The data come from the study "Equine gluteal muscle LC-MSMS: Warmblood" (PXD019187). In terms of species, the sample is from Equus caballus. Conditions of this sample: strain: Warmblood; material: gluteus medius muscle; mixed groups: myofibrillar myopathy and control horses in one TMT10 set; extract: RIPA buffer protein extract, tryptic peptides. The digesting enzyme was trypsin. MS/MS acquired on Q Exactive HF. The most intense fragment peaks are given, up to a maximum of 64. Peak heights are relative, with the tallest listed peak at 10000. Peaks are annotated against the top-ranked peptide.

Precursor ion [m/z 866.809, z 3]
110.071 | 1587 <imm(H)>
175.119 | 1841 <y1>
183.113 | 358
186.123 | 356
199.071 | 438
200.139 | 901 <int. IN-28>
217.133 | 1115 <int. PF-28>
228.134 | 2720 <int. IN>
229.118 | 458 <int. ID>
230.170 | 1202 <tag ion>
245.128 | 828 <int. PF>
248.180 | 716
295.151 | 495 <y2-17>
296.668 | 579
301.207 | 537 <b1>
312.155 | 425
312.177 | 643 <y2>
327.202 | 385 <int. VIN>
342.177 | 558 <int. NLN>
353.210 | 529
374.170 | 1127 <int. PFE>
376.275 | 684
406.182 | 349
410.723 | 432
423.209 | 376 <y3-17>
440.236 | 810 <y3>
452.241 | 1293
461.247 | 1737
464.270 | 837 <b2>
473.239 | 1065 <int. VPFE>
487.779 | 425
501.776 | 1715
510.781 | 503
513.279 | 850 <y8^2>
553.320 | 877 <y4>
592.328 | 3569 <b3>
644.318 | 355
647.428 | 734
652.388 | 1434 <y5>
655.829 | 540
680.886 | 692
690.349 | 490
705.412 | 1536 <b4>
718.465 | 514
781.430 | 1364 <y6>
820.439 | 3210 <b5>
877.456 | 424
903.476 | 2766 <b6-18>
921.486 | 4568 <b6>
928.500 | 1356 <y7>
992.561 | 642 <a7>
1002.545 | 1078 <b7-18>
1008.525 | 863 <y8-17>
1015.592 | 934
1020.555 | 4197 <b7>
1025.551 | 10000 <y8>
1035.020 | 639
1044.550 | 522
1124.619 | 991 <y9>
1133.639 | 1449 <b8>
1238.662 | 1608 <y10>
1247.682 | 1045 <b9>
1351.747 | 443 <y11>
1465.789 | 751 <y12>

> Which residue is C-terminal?
Arginine, R.

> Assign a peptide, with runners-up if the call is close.
[TMT6plex]-AYQIDTVINLNVPFEVIQHR
Certainty: near certain